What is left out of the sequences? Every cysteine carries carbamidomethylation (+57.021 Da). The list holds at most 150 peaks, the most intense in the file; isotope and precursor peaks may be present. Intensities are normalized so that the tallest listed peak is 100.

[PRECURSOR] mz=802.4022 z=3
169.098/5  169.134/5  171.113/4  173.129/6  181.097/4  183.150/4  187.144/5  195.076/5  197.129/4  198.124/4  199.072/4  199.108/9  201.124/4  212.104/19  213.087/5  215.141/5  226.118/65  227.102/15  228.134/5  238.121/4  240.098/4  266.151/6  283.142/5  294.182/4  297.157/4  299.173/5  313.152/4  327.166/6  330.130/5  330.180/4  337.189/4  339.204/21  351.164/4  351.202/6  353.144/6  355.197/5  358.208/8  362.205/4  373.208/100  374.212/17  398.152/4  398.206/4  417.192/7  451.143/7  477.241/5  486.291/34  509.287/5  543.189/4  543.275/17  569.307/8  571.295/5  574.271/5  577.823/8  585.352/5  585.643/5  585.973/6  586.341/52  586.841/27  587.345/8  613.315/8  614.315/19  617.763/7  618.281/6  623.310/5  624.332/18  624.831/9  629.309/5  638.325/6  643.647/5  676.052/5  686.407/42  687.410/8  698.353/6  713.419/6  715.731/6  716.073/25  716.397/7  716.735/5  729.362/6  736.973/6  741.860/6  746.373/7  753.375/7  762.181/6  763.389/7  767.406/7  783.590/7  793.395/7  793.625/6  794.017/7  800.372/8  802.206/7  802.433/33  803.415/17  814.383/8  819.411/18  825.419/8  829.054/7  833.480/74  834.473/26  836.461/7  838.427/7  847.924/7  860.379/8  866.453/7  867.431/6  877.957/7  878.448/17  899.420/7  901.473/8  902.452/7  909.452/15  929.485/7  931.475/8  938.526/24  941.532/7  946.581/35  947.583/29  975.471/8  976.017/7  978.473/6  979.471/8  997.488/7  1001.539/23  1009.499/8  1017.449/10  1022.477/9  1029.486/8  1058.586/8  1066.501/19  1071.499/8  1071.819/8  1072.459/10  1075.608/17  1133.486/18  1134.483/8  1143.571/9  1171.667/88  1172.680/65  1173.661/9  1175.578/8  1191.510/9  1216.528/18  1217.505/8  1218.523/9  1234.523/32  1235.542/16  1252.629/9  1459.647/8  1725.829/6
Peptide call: (carb)-KIEEAMDGSETPQLFTVLPEK, confident, 99%
Formula: C105H169N25O37S; Precursor mass error: +0.7 ppm; Intensity explained: 40%; Protein: Splicing factor 3B subunit 2 (SF3B2, Q13435); Taxon: Homo sapiens; Measured neutral mass: 2404.185 Da; Order not fixed by the main ion series: K1-E4, M6-D7, G8-E10, P12-Q13, P19-K21
Marked peaks: 199.108 = b3-NH3(2+) | 327.166 = int. TPQ | 330.130 = int. EEA | 339.204 = int. PQL | 355.197 = y3-H2O | 362.205 = int. LFT | 373.208 = y3 | 374.212 = y3+i | 486.291 = y4 | 543.275 = b4 | 577.823 = y10-NH3(2+) | 585.352 = y5 | 586.341 = y10(2+) | 586.841 = y10(2+)+i | 587.345 = y10(2+)+2i | 614.315 = b5 | 617.763 = b11(2+) | 686.407 = y6 | 687.410 = y6+i | 833.480 = y7 | 860.379 = b7 | 1133.486 = b10 | 1134.483 = b10+i | 1171.667 = y10 | 1172.680 = y10+i | 1216.528 = b11-H2O | 1217.505 = b11-NH3 | 1234.523 = b11 | 1459.647 = b13

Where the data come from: Species sampled: Homo sapiens. Experimental condition: strain: U2OS; treatment: hydroxyurea; time: 24 h; extract: His10-SUMO-2 conjugate purification (denaturing). Digested with trypsin. Precursors were fragmented using HCD.